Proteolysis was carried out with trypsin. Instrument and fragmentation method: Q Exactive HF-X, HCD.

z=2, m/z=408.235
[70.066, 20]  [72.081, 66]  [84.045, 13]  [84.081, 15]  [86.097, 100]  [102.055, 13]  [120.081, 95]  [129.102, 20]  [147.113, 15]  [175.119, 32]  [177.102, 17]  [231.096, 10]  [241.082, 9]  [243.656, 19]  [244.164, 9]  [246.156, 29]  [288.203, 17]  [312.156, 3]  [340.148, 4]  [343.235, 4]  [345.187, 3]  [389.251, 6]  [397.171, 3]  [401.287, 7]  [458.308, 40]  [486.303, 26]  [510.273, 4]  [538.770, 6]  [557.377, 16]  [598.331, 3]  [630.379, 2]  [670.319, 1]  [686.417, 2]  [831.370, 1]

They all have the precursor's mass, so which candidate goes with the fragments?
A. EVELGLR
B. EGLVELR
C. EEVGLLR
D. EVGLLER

Choose C, EEVGLLR.

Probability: 99%
Peak assignments:
y1 175.119
y2 288.203
y3 401.287
y4 458.308
y5 557.377
y6 686.417
b2-H2O 241.082
b3-H2O 340.148
b4-H2O 397.171
a1 102.055
a2 231.096
V immonium 72.081
E-H2O immonium 84.045
L/I immonium 86.097